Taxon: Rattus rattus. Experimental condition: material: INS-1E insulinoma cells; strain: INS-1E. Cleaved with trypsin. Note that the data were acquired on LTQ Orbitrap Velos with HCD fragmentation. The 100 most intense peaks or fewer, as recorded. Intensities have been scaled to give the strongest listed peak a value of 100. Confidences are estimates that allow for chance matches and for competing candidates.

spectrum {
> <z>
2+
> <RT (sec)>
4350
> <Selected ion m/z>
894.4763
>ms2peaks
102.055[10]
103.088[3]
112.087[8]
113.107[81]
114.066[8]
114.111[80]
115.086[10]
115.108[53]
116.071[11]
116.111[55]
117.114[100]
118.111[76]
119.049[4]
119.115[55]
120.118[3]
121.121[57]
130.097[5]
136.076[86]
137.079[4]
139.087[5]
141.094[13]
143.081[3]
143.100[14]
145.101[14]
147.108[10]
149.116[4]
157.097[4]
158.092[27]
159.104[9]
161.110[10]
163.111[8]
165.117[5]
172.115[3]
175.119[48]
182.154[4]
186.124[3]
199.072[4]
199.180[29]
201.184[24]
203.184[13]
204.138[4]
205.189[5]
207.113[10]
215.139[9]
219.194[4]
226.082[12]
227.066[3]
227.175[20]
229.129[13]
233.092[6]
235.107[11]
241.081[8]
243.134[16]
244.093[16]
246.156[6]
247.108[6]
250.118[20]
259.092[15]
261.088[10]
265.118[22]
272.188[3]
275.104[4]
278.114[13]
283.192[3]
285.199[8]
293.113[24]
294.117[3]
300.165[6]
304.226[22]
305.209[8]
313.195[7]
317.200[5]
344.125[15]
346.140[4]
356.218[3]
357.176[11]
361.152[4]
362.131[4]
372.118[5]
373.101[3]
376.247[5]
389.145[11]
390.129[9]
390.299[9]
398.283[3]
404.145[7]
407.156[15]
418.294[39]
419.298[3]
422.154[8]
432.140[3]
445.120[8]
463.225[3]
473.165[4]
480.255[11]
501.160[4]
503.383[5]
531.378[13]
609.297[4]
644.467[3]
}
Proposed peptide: [+304.2054]-LLLENYEEYAAR
Match probability: 99%
Mods: an iTRAQ 8-plex tag on the N-terminus; Error: -1.5 ppm; Cleavages seen: 8 of 11; From protein: Ubiquitin-conjugating enzyme E2 S (Ube2s, B5DFI8); Residues: 136-147; Precursor neutral mass: 1786.938 Da; Residues the ladder does not order: E4-E7
Annotation:
175.119: y1
246.156: y2
317.200: y3
480.255: y4
609.297: y5
418.294: b1
531.378: b2
644.467: b3
158.092: y1-NH3
229.129: y2-NH3
300.165: y3-NH3
463.225: y4-NH3
390.299: a1
503.383: a2
356.218: int. LLE
357.176: int. LEN
389.145: int. ENY-H2O
404.145: int. YEE-H2O
407.156: int. ENY
422.154: int. YEE
102.055: E immonium
112.087: R-NH3 immonium
136.076: Y immonium
305.209: intact tag
113.107: reporter ion
114.111: reporter ion
115.108: reporter ion
116.111: reporter ion
117.114: reporter ion
118.111: reporter ion
119.115: reporter ion
120.118: reporter ion
121.121: reporter ion
137.079: Y immonium M+1
419.298: b1 M+1